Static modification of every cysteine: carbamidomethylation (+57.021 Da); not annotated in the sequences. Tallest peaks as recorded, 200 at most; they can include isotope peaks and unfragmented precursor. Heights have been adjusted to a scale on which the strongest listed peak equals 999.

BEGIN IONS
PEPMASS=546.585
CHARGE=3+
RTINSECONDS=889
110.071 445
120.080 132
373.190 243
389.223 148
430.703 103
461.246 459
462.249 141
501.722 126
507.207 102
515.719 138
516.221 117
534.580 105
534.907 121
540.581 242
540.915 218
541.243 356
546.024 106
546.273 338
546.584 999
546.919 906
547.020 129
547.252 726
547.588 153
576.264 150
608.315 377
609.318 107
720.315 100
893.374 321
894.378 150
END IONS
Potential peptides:
1. QRSDSFGDHFSQAR	90%
PTMs: none; Bonds covered: 5 of 13; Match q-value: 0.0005; Measured neutral mass: 1636.733 Da; Order not fixed by the main ion series: Q1-D4, S5-G7, S11-R14
Peak labels: imm H (110.071), imm F (120.080), y6++ (373.190), y7++ (430.703), y4 (461.246), y4 M+1 (462.249), b9-NH3++ (507.207), b9++ (515.719), b9++ M+1 (516.221), p-H2O+++ (540.581), p-H2O+++ M+1 (540.915), p+++ (546.584), p+++ M+1 (546.919), p+++ M+2 (547.252), p+++ M+3 (547.588), y10++ (576.264), y5 (608.315), y5 M+1 (609.318), b8 (893.374), b8 M+1 (894.378)

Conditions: Recorded for this sample: material: biological traces on historical clothing; extract: SDS-PAGE single band, trypsin digest. The digest was prepared with trypsin. Instrument: Orbitrap Astral.